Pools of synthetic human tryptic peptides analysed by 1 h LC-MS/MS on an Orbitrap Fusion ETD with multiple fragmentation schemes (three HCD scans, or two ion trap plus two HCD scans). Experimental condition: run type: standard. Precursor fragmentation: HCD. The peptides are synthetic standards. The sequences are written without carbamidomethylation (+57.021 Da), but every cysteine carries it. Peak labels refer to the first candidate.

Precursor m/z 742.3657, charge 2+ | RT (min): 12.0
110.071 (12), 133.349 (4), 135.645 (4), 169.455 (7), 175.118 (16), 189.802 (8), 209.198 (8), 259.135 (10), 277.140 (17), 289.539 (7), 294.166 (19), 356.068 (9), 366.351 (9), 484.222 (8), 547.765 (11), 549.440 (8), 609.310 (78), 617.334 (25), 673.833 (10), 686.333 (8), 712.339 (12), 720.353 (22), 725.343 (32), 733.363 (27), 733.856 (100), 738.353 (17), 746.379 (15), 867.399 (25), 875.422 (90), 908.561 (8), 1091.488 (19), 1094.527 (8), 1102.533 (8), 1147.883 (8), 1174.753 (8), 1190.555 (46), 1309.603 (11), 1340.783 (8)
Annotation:
| m/z | ion |
|---|---|
| 175.118 | y1 +R |
| 617.334 | y5 |
| 746.379 | y6 +E |
| 875.422 | y7 +E |
| 1091.488 | y9 +TD |
| 1190.555 | y10 +V |
| 673.833 | y11 2+ +R |
| 294.166 | b2 +HR |
| 609.310 | b5 +VTD |
| 738.353 | b6 +E |
| 867.399 | b7 +E |
| 1094.527 | b9 +VQ |
| 547.765 | b9 2+ |
| 1309.603 | b11 +QS |
| 277.140 | b2-NH3 |
| 720.353 | b6-H2O |
| 733.363 | precursor-H2O 2+ |
| 733.856 | precursor-NH3 2+ |
| 110.071 | H immonium |
Ranked matches:
1. HRVTDEEVQQSR - 0.99
Modifications: none | Elemental formula: C59H98N22O23 | Calculated mass: 1482.7175 Da | Mass error: -0.5 ppm | Matched intensity: 77% | Observed mass: 1482.717 Da